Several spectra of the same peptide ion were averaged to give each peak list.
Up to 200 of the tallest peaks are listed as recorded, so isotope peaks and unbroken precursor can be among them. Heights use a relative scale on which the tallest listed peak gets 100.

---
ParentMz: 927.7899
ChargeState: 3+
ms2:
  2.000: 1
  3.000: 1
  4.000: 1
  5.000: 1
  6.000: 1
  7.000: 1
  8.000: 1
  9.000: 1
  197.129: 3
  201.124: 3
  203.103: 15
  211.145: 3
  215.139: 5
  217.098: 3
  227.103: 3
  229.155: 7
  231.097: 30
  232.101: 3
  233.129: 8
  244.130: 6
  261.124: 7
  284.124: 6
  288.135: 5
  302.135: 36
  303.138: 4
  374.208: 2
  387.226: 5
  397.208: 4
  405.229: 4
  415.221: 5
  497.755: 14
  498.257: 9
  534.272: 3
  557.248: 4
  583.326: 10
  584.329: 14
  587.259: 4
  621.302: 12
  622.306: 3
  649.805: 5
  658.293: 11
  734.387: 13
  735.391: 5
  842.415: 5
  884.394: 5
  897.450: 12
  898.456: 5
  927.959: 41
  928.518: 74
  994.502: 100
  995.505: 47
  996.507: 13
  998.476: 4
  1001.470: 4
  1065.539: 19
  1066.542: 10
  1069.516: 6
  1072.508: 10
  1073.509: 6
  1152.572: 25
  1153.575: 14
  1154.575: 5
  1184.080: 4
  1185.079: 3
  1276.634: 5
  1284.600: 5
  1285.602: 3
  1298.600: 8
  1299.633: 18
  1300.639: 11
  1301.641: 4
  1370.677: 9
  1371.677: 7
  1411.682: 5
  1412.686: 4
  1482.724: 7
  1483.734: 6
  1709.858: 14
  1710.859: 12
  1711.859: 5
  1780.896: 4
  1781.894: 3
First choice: TEAITANYHAPEIAFSAPYLSEMVR 99%
Modifications: none
Matched intensity: 73%
Backbone bonds with an ion: 16 of 24
Order taken from the database: T1-E2, T5-H9, P11-E12, M23-R25
Marked peaks:
197.129: internal IT-H2O
201.124: internal LS
203.103: a2+
215.139: internal IT
227.103: internal PE
231.097: b2+
232.101: b2+ isotope
233.129: internal PY-CO
261.124: internal PY
284.124: b3-H2O+
302.135: b3+
303.138: b3+ isotope
374.208: internal PYL
387.226: a4+
397.208: b4-H2O+
405.229: y3+
415.221: b4+
497.755: y8++
498.257: y8++ isotope
534.272: y4+
621.302: y5+
622.306: y5+ isotope
649.805: b12++
734.387: y6+
735.391: y6+ isotope
897.450: y7+
898.456: y7+ isotope
994.502: y8+
995.505: y8+ isotope
996.507: y8+ 2nd isotope
1001.470: b9+
1065.539: y9+
1066.542: y9+ isotope
1072.508: b10+
1073.509: b10+ isotope
1152.572: y10+
1153.575: y10+ isotope
1154.575: y10+ 2nd isotope
1184.080: y21++
1298.600: b12+
1299.633: y11+
1300.639: y11+ isotope
1301.641: y11+ 2nd isotope
1370.677: y12+
1371.677: y12+ isotope
1411.682: b13+
1412.686: b13+ isotope
1482.724: b14+
1483.734: b14+ isotope
1709.858: y15+
1710.859: y15+ isotope
1711.859: y15+ 2nd isotope
1780.896: y16+
1781.894: y16+ isotope

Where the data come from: Taxonomy: Escherichia coli. These are HCD spectra.